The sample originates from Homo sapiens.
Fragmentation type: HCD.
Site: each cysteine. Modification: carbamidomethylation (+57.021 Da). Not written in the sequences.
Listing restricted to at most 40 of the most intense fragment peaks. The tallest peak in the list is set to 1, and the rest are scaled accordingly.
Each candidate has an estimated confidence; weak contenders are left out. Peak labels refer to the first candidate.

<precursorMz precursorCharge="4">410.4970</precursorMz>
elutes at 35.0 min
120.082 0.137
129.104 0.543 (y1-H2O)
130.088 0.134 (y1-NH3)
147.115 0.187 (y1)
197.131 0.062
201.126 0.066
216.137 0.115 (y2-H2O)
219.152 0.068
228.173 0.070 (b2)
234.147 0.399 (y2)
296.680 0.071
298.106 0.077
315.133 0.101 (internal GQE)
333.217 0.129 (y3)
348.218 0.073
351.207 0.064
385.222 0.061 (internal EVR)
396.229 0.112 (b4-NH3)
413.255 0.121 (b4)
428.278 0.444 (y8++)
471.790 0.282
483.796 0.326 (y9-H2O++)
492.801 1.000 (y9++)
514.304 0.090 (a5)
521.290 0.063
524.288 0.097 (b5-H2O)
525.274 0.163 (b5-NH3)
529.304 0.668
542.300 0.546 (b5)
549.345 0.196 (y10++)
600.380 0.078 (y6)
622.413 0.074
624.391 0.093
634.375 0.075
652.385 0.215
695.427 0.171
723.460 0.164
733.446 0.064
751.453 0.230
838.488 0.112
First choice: KVGQEIEVRPGIVSK (prob. 0.99)
Modifications: none; Molecular formula: C72H127N21O22; Calculated mass: 1637.9465 Da; Error: +7.6 ppm; Intensity explained: 63%; Source protein: Eukaryotic translation initiation factor 2 subunit 3 (EIF2S3, P41091); Location: 289-303; Protein's organism: Homo sapiens